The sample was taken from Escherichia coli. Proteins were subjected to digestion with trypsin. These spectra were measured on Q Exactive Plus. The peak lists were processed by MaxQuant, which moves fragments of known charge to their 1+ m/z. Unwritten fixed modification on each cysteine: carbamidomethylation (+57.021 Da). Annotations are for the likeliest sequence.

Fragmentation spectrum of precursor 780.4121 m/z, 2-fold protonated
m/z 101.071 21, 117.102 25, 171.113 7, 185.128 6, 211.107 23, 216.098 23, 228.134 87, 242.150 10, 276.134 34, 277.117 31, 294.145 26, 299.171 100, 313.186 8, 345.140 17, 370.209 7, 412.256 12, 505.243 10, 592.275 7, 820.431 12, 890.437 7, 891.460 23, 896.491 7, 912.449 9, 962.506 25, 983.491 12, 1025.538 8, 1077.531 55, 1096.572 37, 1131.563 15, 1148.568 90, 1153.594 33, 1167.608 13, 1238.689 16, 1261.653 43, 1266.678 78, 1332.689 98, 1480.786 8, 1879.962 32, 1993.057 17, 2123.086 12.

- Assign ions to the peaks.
  294.145	y2 +QF
820.431	y7
891.460	y8 +A
962.506	y9 +A
1077.531	y10 +D
1148.568	y11 +A
1261.653	y12 +L
1332.689	y13 +A
228.134	b2 +VQ
299.171	b3 +A
412.256	b4 +L
896.491	b9
1025.538	b10 +E
1096.572	b11 +A
1153.594	b12 +G
1266.678	b13 +L
276.134	y2-H2O
277.117	y2-NH3
211.107	b2-NH3
1238.689	a13
171.113	int GL
185.128	int AL
242.150	int LQ
313.186	int QAL
370.209	int AGLQ
101.071	immonium Q

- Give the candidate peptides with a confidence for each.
  1. VQALADAAREAGLQF	99%